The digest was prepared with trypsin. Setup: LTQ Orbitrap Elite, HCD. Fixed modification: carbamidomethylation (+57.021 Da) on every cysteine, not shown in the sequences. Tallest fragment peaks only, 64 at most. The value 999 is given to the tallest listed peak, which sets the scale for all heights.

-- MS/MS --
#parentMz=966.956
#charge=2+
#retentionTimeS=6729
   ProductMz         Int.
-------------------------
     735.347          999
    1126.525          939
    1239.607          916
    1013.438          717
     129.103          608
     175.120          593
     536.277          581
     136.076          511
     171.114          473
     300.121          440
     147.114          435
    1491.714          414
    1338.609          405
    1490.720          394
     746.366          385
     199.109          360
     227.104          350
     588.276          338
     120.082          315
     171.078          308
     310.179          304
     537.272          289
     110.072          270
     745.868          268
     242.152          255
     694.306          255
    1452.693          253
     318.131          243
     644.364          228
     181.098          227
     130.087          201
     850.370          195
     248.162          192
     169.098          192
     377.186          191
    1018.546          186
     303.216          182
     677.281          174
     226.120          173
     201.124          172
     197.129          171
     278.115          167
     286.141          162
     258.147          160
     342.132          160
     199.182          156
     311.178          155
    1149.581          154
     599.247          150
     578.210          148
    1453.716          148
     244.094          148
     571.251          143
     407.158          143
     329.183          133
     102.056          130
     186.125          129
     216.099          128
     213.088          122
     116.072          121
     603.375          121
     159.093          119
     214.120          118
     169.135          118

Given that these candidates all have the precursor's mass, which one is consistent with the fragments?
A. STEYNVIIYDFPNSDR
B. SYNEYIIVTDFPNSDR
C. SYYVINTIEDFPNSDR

Candidate A, STEYNVIIYDFPNSDR.

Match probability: 99%
Identified fragments: 175.120 (y1), 588.276 (y5), 735.347 (y6), 850.370 (y7), 1013.438 (y8), 1126.525 (y9), 1239.607 (y10), 318.131 (b3), 694.306 (b6), 571.251 (y5-NH3), 171.078 (b2-H2O), 300.121 (b3-H2O), 578.210 (b5-NH3), 677.281 (b6-NH3), 186.125 (int NV-CO), 214.120 (int NV), 278.115 (int YN), 377.186 (int YNV), 407.158 (int EYN), 102.056 (imm E), 120.082 (imm F), 136.076 (imm Y)